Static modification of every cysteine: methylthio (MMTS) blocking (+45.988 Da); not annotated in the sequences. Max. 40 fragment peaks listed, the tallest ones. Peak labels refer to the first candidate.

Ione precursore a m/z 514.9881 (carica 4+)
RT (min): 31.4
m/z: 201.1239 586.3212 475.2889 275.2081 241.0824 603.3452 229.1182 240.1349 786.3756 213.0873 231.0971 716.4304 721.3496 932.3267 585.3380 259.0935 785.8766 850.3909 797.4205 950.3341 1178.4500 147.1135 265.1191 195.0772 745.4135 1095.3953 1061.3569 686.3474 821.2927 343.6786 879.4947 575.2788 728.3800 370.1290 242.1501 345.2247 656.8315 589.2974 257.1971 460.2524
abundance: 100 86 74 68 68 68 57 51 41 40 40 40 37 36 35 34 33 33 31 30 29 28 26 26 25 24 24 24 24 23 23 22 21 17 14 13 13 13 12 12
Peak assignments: 147.11 [y1]; 201.12 [a2]; 229.12 [b2]; 231.10 [internal-EE-CO]; 241.08 [internal-EE-H2O]; 242.15 [internal-LQ]; 257.20 [y2-H2O]; 259.09 [internal-EE]; 275.21 [y2]; 475.29 [y4]; 585.34 [y5-H2O]; 586.32 [y5-NH3]; 603.35 [y5]; 656.83 [y10^2]; 716.43 [y6]; 721.35 [y11^2]; 785.88 [y12^2]; 786.38 [y12^2 13C]; 850.39 [y13^2]; 879.49 [y7]; 1178.45 [b9]
Best match: VEEEEERCQYLQAEKK
Match probability: 0.99
PTMs: only the fixed ones; Precursor mass error: -0.4 ppm; Matched intensity: 66%; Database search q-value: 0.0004; Protein: Myosin-9 (Myh9, Q8VDD5); Position in protein: 924-939; Species: Mus musculus; Observed mass: 2055.923 Da; Order taken from the database: V1-E2, R7-Q9, A13-E14

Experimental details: Organism: Mus musculus. Biotinylated lnc-GD2H RNA pulldown from C2C12 protein extract with streptavidin magnetic beads; SDS-PAGE, Coomassie-stained differential band excised, in-gel digestion; LC-MS/MS on Q Exactive; UniProt search. Sample details: strain: C2C12; material: myoblast cell protein extract; treatment: biotinylated lnc-GD2H RNA pulldown; extract: streptavidin RNA pulldown, excised gel band. The digestion used trypsin. Spectra were acquired on Q Exactive.